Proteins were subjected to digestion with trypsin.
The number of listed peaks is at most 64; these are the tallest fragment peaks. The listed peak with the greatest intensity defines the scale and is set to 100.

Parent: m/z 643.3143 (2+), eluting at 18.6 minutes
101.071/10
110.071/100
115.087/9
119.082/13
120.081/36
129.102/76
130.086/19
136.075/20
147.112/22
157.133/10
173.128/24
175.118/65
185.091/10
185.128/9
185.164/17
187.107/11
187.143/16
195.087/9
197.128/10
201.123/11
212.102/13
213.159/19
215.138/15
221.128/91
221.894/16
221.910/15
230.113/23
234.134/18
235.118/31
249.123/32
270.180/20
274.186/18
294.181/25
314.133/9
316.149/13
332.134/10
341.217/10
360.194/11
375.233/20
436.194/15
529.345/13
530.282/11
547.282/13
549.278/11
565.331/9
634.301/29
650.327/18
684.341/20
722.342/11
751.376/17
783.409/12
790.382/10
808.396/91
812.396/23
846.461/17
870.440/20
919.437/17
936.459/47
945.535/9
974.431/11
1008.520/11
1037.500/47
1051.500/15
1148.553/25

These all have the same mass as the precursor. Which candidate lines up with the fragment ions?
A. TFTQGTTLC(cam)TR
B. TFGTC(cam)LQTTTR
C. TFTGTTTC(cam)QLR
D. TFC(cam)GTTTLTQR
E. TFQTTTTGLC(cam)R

The peptide is TFTQGTTLC(cam)TR (A).

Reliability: 99%
Identified fragments: 808.40 = y7; 221.13 = a2; 175.12 = y1; 1037.50 = y9; 936.46 = y8; 120.08 = Imm-F; 249.12 = b2; 634.30 = parent-18(2+); 650.33 = y5; 751.38 = y6; 436.19 = y3; 549.28 = y4; 790.38 = y7-18; 101.07 = Imm-Q